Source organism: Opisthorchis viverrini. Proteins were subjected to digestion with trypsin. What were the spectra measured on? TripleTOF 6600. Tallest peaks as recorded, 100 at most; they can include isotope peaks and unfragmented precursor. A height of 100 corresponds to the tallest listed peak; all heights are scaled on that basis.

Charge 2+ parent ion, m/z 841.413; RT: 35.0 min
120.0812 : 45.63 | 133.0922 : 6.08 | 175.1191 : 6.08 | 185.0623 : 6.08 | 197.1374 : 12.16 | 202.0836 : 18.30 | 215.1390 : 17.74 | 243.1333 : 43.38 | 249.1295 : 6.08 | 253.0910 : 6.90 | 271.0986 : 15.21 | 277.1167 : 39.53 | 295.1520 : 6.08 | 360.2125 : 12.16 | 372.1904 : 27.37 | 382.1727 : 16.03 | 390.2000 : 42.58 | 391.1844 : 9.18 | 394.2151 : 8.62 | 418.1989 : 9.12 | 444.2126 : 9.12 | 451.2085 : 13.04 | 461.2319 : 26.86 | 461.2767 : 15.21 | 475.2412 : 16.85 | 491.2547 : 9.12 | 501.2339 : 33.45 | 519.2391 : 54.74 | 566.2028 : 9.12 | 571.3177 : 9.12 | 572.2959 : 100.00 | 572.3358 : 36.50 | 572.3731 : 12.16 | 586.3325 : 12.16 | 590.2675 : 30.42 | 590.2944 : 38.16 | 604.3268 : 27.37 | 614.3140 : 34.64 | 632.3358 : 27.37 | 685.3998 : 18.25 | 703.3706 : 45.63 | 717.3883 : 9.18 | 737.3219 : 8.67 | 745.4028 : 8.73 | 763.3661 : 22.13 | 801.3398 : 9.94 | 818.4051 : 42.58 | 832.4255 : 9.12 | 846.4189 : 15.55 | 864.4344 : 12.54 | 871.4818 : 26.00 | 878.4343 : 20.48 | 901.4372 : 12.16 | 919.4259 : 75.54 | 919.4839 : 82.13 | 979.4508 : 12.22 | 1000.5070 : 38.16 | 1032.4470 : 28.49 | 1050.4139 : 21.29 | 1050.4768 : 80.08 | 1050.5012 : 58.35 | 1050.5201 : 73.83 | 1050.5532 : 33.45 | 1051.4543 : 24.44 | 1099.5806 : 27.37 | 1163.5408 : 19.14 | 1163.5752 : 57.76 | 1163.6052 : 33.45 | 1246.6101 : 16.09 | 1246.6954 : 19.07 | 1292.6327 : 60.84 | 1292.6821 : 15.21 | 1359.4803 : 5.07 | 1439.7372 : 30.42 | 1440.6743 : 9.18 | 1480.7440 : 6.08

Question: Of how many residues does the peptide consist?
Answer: 14 residues.

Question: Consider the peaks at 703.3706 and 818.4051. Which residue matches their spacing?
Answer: The residue matching the gap of 115.0345 is aspartate (D), residue mass 115.0269.

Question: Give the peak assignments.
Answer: [(120.0812, "imm. F"), (175.1191, "y1"), (215.1390, "a2"), (243.1333, "b2"), (277.1167, "int(FE)"), (360.2125, "y3"), (372.1904, "b3-H2O"), (390.2000, "b3"), (444.2126, "y4-NH3"), (451.2085, "y8-H2O²⁺"), (461.2319, "y4"), (491.2547, "a4"), (501.2339, "b4-H2O"), (519.2391, "b4"), (572.2959, "y5-H2O"), (590.2944, "y5"), (604.3268, "a5"), (614.3140, "b5-H2O"), (632.3358, "b5"), (703.3706, "y6"), (763.3661, "b6"), (818.4051, "y7"), (832.4255, "parent-H2O²⁺"), (846.4189, "b7-H2O"), (864.4344, "b7"), (901.4372, "y8-H2O"), (919.4259, "y8"), (979.4508, "b8"), (1032.4470, "y9-H2O"), (1050.4768, "y9"), (1163.5752, "y10"), (1292.6327, "y11"), (1439.7372, "y12")]

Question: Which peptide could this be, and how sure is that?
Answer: ELFEIMTDIETANR
Est. probability: 99%